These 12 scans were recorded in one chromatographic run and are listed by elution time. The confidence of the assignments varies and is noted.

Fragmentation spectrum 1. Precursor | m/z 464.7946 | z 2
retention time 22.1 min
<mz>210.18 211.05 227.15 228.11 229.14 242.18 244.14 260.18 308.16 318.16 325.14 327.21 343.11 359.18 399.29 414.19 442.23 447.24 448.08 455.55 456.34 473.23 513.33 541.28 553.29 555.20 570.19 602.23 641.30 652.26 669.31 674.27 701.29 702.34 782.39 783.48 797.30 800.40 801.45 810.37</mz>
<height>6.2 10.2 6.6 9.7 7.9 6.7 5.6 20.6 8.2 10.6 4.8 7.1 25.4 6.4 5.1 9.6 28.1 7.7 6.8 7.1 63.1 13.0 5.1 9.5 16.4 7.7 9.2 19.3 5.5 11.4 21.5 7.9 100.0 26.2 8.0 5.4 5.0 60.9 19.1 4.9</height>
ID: KVVENVLK, 99%
Intensity explained: 60%; Protein: Putative aliphatic sulfonates-binding protein (ssuA, P40400); Protein positions: 267-274
Peak identities: 210.18 (b_2-H2O); 211.05 (b_2-NH3); 228.11 (b_2); 242.18 (y_2-H2O); 260.18 (y_2); 327.21 (b_3); 359.18 (y_3); 473.23 (y_4); 553.29 (b_5-NH3); 570.19 (b_5); 602.23 (y_5); 641.30 (a_6); 652.26 (b_6-NH3); 669.31 (b_6); 701.29 (y_6); 702.34 (y_6 iso1); 800.40 (y_7); 801.45 (y_7 iso1)

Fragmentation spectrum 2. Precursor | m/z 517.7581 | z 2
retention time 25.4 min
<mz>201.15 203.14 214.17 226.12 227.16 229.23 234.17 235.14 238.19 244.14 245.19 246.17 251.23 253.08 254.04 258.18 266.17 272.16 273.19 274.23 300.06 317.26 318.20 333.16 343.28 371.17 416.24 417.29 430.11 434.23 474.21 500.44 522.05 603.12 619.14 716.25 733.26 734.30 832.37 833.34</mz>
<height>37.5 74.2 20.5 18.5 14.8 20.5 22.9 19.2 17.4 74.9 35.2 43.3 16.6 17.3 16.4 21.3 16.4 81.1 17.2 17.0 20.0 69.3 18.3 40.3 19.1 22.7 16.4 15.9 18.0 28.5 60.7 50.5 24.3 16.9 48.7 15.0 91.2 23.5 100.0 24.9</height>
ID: AMVNGQTWK, 99%
Intensity explained: 35%; Protein: Protein DltD (dltD, P39578); Protein positions: 189-197
Peak identities: 203.14 (b_2); 333.16 (y_2); 416.24 (b_4); 434.23 (y_3); 619.14 (y_5); 716.25 (y_6-NH3); 733.26 (y_6); 734.30 (y_6 iso1); 832.37 (y_7); 833.34 (y_7 iso1)

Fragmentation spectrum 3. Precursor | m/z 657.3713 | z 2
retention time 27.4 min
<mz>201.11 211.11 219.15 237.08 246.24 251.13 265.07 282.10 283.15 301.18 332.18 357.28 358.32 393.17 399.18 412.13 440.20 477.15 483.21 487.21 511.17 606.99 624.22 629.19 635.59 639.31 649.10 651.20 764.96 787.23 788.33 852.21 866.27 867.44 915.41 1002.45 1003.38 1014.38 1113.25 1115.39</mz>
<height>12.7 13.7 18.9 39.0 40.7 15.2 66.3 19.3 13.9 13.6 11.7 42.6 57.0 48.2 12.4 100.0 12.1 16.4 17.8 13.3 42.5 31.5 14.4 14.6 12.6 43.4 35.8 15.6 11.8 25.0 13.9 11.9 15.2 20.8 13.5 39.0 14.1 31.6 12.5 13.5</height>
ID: TPLSQYLAHKR, 99%
Intensity explained: 26%; Protein: Putative pyruvate, phosphate dikinase regulatory protein (yqfL, P54470); Protein positions: 158-168
Peak identities: 399.18 (b_4); 440.20 (y_3); 511.17 (y_4); 606.99 (y_10^2); 624.22 (y_5); 649.10 (precursor-NH3^2); 787.23 (y_6); 788.33 (y_6 iso1); 915.41 (y_7); 1002.45 (y_8); 1003.38 (y_8 iso1); 1115.39 (y_9)

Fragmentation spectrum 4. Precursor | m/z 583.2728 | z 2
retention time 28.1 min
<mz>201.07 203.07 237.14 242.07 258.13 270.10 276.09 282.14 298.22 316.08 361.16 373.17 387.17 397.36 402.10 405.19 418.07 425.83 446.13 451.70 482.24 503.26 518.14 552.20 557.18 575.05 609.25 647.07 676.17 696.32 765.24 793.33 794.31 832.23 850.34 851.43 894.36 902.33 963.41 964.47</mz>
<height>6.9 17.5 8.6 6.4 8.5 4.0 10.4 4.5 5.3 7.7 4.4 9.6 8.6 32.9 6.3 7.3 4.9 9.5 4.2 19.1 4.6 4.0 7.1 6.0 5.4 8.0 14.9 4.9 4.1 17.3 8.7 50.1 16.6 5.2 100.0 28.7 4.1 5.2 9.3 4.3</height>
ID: SDIGPSGFEEK, 99%
Intensity explained: 77%; Protein: Uncharacterized acetyltransferase YvcN (yvcN, O06977); Protein positions: 238-248
Peak identities: 203.07 (b_2); 258.13 (y_2-H2O); 276.09 (y_2); 298.22 (b_3-H2O); 316.08 (b_3); 373.17 (b_4); 387.17 (y_3-H2O); 397.36 (y_7^2); 405.19 (y_3); 425.83 (y_8^2); 482.24 (y_9^2); 552.20 (y_4); 557.18 (b_6); 575.05 (precursor-NH3^2); 609.25 (y_5); 696.32 (y_6); 793.33 (y_7); 794.31 (y_7 iso1); 850.34 (y_8); 851.43 (y_8 iso1); 963.41 (y_9); 964.47 (y_9 iso1)

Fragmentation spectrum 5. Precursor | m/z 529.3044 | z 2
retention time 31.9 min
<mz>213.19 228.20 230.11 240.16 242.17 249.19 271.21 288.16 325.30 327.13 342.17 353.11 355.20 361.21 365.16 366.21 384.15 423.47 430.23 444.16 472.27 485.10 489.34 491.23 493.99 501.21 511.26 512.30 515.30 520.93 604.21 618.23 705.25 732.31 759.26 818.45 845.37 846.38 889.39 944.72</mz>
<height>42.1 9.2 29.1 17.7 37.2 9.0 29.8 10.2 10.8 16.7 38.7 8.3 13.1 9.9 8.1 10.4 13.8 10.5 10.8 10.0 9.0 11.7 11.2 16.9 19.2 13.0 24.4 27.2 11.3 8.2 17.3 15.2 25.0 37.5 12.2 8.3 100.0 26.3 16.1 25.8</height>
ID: APALTLGTSAR, 90%
Intensity explained: 14%; Protein: S-alkylcysteine N-acetyltransferase (snaA, O34350); Protein positions: 118-128
Peak identities: 240.16 (b_3); 353.11 (b_4); 491.23 (y_5); 604.21 (y_6); 705.25 (y_7); 818.45 (y_8); 889.39 (y_9)

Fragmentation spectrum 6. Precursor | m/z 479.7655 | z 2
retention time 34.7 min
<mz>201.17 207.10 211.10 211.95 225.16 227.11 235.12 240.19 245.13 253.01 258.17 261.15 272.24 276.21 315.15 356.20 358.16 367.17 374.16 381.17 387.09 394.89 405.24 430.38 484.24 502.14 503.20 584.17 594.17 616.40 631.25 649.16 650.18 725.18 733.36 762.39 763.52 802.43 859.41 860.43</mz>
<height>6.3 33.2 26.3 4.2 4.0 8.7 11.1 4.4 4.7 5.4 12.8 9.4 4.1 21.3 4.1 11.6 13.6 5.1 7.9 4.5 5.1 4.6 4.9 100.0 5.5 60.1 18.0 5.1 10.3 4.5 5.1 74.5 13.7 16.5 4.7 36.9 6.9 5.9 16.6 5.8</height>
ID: VPIFPEEK, 99%
Intensity explained: 64%; Protein: Sensor histidine kinase LiaS (liaS, O32198); Protein positions: 342-349
Peak identities: 258.17 (y_2-H2O); 276.21 (y_2); 387.09 (y_3-H2O); 405.24 (y_3); 430.38 (y_7^2); 484.24 (y_4-H2O); 502.14 (y_4); 503.20 (y_4 iso1); 631.25 (y_5-H2O); 649.16 (y_5); 650.18 (y_5 iso1); 762.39 (y_6); 763.52 (y_6 iso1); 859.41 (y_7); 860.43 (y_7 iso1)

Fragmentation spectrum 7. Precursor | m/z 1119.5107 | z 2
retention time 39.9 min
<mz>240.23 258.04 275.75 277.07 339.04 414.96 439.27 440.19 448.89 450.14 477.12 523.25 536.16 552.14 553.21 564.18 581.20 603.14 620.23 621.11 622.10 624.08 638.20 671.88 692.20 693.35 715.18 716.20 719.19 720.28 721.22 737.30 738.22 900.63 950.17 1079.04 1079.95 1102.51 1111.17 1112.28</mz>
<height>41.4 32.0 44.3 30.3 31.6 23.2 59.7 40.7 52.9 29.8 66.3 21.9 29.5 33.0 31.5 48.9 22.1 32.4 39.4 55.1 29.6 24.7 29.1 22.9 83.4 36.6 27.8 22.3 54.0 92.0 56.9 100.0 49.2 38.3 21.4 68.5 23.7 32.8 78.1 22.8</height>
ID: QLDHSGVPTDYM(ox)YYLYEK, 90%
Intensity explained: 45%; Protein: Uncharacterized protein YisT (yisT, O07939); Protein positions: 147-164
Peak identities: 339.04 (b_3-H2O); 439.27 (y_3); 477.12 (b_4-NH3); 552.14 (y_4); 564.18 (b_5-NH3); 581.20 (b_5); 620.23 (b_6-H2O); 621.11 (b_6-NH3); 622.10 (b_6-NH3 iso1); 638.20 (b_6); 671.88 (b_12-H2O^2); 715.18 (y_5); 719.19 (b_7-H2O); 720.28 (b_7-NH3); 737.30 (b_7); 738.22 (b_7 iso1)

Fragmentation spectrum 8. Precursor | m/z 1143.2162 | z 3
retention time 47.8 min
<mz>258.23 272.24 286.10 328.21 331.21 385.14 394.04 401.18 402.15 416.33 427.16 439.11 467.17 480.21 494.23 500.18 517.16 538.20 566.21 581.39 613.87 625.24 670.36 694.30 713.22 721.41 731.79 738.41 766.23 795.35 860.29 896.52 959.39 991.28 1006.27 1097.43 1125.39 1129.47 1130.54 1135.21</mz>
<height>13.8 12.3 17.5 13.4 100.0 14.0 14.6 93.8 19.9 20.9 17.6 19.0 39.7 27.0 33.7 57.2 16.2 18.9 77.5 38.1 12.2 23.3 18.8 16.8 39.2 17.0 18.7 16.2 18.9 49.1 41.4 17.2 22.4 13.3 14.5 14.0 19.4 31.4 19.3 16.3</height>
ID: DVWVIGVDKDQYAEGQVEGTDDNVTLTSM(ox)VK, 60%
Peak identities: 401.18 (b_3); 402.15 (b_3 iso1); 480.21 (y_4); 500.18 (b_4); 581.39 (y_5); 670.36 (b_6); 694.30 (y_6); 795.35 (y_7); 896.52 (y_17-H2O^2)

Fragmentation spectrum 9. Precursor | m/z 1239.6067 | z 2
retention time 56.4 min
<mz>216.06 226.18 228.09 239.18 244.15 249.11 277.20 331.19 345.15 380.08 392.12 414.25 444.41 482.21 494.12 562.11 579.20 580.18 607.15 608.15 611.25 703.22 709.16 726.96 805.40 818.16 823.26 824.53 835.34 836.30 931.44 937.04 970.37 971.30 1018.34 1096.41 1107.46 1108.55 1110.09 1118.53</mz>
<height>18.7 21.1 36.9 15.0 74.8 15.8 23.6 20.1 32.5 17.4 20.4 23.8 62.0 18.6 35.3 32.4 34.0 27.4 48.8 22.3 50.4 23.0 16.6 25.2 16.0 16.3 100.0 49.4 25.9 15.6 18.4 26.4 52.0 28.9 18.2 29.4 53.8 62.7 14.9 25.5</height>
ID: LNTDYIDLFYIHFPDEHTPK, 99%
Intensity explained: 56%; Protein: Aldo-keto reductase IolS (iolS, P46336); Protein positions: 114-133
Peak identities: 226.18 (y_2-H2O); 228.09 (b_2); 244.15 (y_2); 345.15 (y_3); 482.21 (y_4); 579.20 (a_5); 607.15 (b_5); 608.15 (b_5 iso1); 611.25 (y_5); 703.22 (b_6-NH3); 709.16 (y_6-NH3); 805.40 (y_7-H2O); 818.16 (b_7-NH3); 823.26 (y_7); 835.34 (b_7); 836.30 (b_7 iso1); 931.44 (b_8-NH3); 970.37 (y_8); 971.30 (y_8 iso1); 1107.46 (y_9)

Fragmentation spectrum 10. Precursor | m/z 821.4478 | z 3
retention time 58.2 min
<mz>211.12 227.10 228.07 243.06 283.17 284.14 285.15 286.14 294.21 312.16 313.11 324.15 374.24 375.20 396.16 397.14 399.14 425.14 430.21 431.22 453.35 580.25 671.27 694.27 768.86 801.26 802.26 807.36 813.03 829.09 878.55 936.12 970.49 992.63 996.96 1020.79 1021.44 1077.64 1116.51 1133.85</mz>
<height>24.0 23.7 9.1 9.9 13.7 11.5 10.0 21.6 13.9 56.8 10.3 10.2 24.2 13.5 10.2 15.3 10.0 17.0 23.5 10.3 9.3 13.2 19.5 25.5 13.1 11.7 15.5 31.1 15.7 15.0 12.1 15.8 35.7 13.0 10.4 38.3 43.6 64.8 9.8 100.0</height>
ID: LLFVPGQLSQGAYSSIIEEPSVK, 60%
Peak identities: 227.10 (b_2); 374.24 (b_3); 430.21 (y_4); 671.27 (y_6-NH3); 801.26 (y_7)

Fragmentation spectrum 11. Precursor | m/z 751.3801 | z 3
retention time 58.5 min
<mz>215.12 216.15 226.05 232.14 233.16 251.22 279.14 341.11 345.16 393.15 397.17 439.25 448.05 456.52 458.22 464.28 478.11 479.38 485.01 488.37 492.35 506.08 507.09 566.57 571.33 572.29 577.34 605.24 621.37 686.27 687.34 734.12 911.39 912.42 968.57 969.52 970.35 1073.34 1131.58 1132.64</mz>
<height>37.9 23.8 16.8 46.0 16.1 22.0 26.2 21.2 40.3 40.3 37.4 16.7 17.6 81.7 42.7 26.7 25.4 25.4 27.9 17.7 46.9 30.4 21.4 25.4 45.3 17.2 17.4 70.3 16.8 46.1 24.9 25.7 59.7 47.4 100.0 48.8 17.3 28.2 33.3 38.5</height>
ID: YDNLLDATSQYGPQDLLLGR, 99%
Intensity explained: 59%; Protein: SPbeta prophage-derived pesticidal crystal protein-like YokG (yokG, O32000); Protein positions: 3-22
Peak identities: 232.14 (y_2); 279.14 (b_2); 345.16 (y_3); 393.15 (b_3); 456.52 (y_8^2); 458.22 (y_4); 478.11 (a_4); 485.01 (y_9^2); 506.08 (b_4); 566.57 (y_10^2); 571.33 (y_5); 572.29 (y_5 iso1); 621.37 (y_11-H2O^2); 686.27 (y_6); 687.34 (y_6 iso1); 734.12 (b_6); 911.39 (y_8); 968.57 (y_9); 969.52 (y_9 iso1); 1131.58 (y_10)

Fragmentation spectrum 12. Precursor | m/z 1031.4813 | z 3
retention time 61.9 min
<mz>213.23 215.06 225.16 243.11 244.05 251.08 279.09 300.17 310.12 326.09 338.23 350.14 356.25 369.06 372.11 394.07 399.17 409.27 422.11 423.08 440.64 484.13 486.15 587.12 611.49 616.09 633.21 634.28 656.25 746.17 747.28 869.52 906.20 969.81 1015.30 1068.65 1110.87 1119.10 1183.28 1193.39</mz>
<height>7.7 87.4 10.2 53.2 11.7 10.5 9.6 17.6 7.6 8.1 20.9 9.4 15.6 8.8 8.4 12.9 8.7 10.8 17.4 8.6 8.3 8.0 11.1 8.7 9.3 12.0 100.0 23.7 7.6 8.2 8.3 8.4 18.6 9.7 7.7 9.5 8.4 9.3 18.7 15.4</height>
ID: EIIADSVETVVSAHWFDGMVC(cam)IPNC(cam)DK, 90%
Intensity explained: 62%; Protein: Dihydroxy-acid dehydratase (ilvD, P51785); Protein positions: 98-124
Peak identities: 215.06 (a_2); 225.16 (b_2-H2O); 243.11 (b_2); 338.23 (b_3-H2O); 356.25 (b_3); 399.17 (a_4); 409.27 (b_4-H2O); 422.11 (y_3); 633.21 (y_5); 634.28 (y_5 iso1); 746.17 (y_6 or y_19^3); 906.20 (y_7); 1183.28 (y_20^2); 1193.39 (y_10)

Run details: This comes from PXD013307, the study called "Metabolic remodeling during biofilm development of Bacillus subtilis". The sample material stems from Bacillus subtilis subsp. subtilis NCIB 3610 = ATCC 6051 = DSM 10. Sample conditions: strain: NCIB 3610; material: pellicle biofilm cells; time: 32 h. The protein sample was treated with trypsin for digestion. Fragment ions were generated by HCD. The fragment scans are low resolution (about ±0.5 m/z).